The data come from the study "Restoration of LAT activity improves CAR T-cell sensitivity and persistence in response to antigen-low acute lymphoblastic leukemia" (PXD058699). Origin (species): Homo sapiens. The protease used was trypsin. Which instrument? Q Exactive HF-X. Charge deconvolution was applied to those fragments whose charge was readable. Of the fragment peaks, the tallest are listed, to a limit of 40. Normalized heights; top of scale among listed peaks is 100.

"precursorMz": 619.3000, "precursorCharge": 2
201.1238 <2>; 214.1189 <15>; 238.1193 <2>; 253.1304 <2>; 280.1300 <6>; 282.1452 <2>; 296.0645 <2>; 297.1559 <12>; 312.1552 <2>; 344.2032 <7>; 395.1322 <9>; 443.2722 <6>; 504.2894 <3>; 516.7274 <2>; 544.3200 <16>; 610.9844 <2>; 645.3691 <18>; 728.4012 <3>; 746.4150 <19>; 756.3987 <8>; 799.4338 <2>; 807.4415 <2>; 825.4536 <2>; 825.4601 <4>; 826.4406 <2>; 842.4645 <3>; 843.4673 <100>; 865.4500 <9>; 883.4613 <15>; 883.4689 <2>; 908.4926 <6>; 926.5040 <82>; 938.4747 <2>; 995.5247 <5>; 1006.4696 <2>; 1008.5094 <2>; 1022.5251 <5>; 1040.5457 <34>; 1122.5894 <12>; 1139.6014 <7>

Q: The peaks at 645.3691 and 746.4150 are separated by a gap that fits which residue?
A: Subtraction gives 101.0459, which matches the residue mass of threonine (T) (101.0477).

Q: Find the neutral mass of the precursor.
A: Result 1236.585 Da; calc: (m/z − 1.00728) × 2.

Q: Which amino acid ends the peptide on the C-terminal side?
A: The residue is arginine (R).

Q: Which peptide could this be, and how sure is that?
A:
1. VNT(ph)PTTTVYR(+6) [0.99]

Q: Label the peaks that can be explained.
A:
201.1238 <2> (int. TV); 214.1189 <15> (b(2)); 238.1193 <2> (?); 253.1304 <2> (?); 280.1300 <6> (?); 282.1452 <2> (?); 296.0645 <2> (int. NT(ph)); 297.1559 <12> (b(3)-H3PO4); 312.1552 <2> (?); 344.2032 <7> (y(2)); 395.1322 <9> (b(3)); 443.2722 <6> (y(3)); 504.2894 <3> (?); 516.7274 <2> (?); 544.3200 <16> (y(4)); 610.9844 <2> (?); 645.3691 <18> (y(5)); 728.4012 <3> (y(6)-H2O); 746.4150 <19> (y(6)); 756.3987 <8> (?); 799.4338 <2> (?); 807.4415 <2> (?); 825.4536 <2> (y(7)-H2O); 825.4601 <4> (?); 826.4406 <2> (y(7)-NH3); 842.4645 <3> (?); 843.4673 <100> (y(7)); 865.4500 <9> (?); 883.4613 <15> (?); 883.4689 <2> (?); 908.4926 <6> (?); 926.5040 <82> (y(8)-H3PO4); 938.4747 <2> (?); 995.5247 <5> (?); 1006.4696 <2> (y(8)-H2O); 1008.5094 <2> (?); 1022.5251 <5> (?); 1040.5457 <34> (y(9)-H3PO4); 1122.5894 <12> (?); 1139.6014 <7> (?)

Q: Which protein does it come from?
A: Threonine--tRNA ligase 1, cytoplasmic (TARS1, P26639), residues 244 to 253.